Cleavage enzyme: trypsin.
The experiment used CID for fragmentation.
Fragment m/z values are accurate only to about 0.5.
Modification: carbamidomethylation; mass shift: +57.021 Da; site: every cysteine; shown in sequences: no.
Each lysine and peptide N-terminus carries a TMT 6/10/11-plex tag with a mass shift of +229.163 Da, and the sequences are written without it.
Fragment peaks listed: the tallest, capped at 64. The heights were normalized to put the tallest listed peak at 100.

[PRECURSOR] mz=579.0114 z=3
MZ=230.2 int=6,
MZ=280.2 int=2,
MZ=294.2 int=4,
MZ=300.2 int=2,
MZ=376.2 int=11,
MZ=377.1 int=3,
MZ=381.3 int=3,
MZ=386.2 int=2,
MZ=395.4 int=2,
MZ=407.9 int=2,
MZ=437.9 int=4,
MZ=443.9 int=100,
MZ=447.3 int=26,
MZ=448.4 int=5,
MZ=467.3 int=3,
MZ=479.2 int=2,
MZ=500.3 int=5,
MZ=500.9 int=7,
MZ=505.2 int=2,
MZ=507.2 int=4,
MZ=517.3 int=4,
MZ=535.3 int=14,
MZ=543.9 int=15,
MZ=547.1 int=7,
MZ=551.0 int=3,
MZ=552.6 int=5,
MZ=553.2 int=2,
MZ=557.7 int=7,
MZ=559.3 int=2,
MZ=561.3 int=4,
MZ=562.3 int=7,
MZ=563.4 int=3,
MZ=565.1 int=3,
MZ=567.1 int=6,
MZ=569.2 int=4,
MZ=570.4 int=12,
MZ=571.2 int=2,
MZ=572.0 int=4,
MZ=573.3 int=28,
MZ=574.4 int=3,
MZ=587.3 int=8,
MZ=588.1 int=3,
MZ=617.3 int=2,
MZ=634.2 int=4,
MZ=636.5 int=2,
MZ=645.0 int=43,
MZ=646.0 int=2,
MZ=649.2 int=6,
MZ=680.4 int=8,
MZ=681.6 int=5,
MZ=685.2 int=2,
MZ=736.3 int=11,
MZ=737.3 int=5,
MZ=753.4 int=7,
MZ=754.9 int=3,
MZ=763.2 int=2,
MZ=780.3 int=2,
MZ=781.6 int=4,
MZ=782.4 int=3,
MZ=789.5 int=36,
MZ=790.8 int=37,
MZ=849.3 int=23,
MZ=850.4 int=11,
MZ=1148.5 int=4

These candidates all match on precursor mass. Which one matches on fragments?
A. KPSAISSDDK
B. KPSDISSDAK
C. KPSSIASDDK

B
Counting the matched b and y ions gives 10 for A, 16 for B and 8 for C.

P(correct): 99%
Annotation: 294.2 [b1++] | 376.2 [y1] | 377.1 [y1 iso1] | 443.9 [b4++] | 447.3 [y2] | 448.4 [y2 iso1] | 500.3 [b5++] | 535.3 [b6-NH3++ or b6-H2O++] | 543.9 [b6++] | 559.3 [a1] | 562.3 [y3] | 563.4 [y3 iso1] | 573.3 [prec-H2O+++] | 645.0 [b8++] | 649.2 [y4] | 680.4 [b9++] | 736.3 [y5] | 737.3 [y5 iso1] | 753.4 [b3-H2O] | 849.3 [y6] | 850.4 [y6 iso1] | 1148.5 [y9]